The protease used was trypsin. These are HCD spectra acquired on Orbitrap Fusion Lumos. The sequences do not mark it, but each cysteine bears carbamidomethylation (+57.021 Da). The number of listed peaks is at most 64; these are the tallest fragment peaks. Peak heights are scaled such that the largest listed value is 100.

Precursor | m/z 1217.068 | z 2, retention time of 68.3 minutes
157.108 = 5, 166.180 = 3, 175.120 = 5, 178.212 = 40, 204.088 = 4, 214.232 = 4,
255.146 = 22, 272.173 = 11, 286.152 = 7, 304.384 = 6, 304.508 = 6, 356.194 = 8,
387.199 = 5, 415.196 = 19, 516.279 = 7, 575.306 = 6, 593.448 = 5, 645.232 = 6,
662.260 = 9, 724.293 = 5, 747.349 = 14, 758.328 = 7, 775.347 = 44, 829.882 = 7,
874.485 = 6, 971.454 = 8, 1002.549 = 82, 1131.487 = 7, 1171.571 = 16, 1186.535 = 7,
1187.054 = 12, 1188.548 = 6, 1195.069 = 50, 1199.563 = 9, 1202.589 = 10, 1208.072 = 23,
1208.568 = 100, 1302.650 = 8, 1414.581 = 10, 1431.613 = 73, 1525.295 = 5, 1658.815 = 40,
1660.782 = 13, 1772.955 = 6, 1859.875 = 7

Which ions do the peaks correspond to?
175.120 = y(1), 272.173 = y(2), 575.306 = y(5), 874.485 = y(8), 1002.549 = y(9), 1302.650 = y(12), 1658.815 = y(15), 286.152 = b(2), 415.196 = b(3), 662.260 = b(5), 775.347 = b(6), 971.454 = b(8), 1131.487 = b(9), 1431.613 = b(12), 829.882 = b(14)²⁺, 157.108 = y(1)-H2O, 255.146 = y(2)-NH3, 356.194 = y(3)-NH3, 645.232 = b(5)-NH3, 758.328 = b(6)-NH3, 1414.581 = b(12)-NH3, 387.199 = a(3), 747.349 = a(6), 1208.072 = p-H2O²⁺, 1208.568 = p-NH3²⁺

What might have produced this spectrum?
REECSIPVCGQDQVTVAMTPR
Assignment confidence: 0.99

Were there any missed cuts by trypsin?
1, namely after R1.